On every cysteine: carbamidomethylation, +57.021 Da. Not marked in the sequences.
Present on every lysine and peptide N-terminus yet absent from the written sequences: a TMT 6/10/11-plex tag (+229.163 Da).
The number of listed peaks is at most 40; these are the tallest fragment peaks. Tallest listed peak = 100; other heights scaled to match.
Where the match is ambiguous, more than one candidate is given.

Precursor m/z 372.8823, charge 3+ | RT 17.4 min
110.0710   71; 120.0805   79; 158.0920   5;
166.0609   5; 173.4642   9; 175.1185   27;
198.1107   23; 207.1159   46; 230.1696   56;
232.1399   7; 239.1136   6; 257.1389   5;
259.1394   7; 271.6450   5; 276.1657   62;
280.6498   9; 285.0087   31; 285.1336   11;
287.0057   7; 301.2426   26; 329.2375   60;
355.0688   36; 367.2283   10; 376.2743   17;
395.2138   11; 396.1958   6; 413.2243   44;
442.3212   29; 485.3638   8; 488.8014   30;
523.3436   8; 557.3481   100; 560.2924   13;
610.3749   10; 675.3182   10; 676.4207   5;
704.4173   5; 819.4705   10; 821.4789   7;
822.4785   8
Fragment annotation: 110.0710 (immonium H) | 120.0805 (immonium F) | 158.0920 (y1-NH3) | 175.1185 (y1) | 198.1107 (y3-H2O^2) | 207.1159 (y3^2) | 230.1696 (tag ion) | 239.1136 (HT internal) | 257.1389 (FH-CO internal) | 259.1394 (y2-NH3) | 271.6450 (y4-H2O^2) | 276.1657 (y2) | 280.6498 (y4^2) | 285.1336 (FH internal) | 301.2426 (a1) | 329.2375 (b1) | 395.2138 (y3-H2O) | 396.1958 (y3-NH3) | 413.2243 (y3) | 442.3212 (b2) | 557.3481 (b3) | 560.2924 (y4) | 675.3182 (y5) | 676.4207 (a4) | 704.4173 (b4)
Likeliest peptide: VLDFHTR
Probability: 0.99
Modified residues: only the fixed ones | Formula: C48[13C]4H82N13[15N]O13 | Theoretical neutral mass: 1115.6290 Da | Mass error: -3.5 ppm | Explained intensity: 78% | Cleavages seen: 6 of 6 | Protein match: fumarate reductase (NADH) (CTHT_0054940, G0SBV6) | Taxon: Chaetomium thermophilum | Cleavage: one end was not made by the enzyme | Order not fixed by the main ion series: none

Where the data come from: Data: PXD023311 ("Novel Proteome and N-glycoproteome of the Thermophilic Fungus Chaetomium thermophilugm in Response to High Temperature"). The biological source of the sample is Thermochaetoides thermophila. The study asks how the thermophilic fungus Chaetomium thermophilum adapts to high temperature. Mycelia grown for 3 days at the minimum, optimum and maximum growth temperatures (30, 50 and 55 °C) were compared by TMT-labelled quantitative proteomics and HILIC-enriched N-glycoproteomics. Sample conditions: strain: CGMCC 3.17990; material: mycelium; medium: CCM medium; time: 3 days growth; temperature: 30, 50 and 55 °C mixed in one TMT set; fraction: 13. Digested with trypsin. Peptides were fragmented with HCD and the spectra were recorded on Q Exactive Plus.